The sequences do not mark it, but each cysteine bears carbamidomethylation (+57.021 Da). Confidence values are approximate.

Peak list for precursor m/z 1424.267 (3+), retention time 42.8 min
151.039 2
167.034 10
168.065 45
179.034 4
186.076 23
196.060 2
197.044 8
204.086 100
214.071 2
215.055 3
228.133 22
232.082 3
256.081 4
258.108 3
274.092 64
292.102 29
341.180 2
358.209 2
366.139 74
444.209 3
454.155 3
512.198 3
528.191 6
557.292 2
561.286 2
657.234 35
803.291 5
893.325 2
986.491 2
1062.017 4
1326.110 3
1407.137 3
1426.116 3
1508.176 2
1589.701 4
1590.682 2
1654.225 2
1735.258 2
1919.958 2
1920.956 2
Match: SVQEIQATFFYFTPN[Glycan:HexNAc4Hex5Fuc1NeuAc2]K
Estimated probability: 90%
PTMs: an N-glycan of composition HexNAc4Hex5Fuc1NeuAc2 on N15
Monoisotopic mass: 4269.7769 Da
Share of listed intensity explained: 86%
Bond coverage: 3 of 15
Assigned peaks: 168.065 -> oxonium HexNAc-2H2O | 186.076 -> oxonium HexNAc-H2O | 204.086 -> oxonium HexNAc | 228.133 -> internal VQ | 258.108 -> internal QE | 274.092 -> oxonium NeuAc-H2O | 292.102 -> oxonium NeuAc | 341.180 -> y3-NH3+ | 358.209 -> y3+ | 366.139 -> oxonium HexHexNAc | 444.209 -> b4+ | 512.198 -> oxonium HexHexNAcFuc | 528.191 -> oxonium Hex2HexNAc | 557.292 -> b5+ | 657.234 -> oxonium HexHexNAcNeuAc | 986.491 -> b9-H2O+ | 1062.017 -> Y1++ | 1919.958 -> Y0+ | 1920.956 -> Y0+ M+1

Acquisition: Experimental condition: material: serum. Protease: trypsin. For these spectra the fragmentation method was HCD.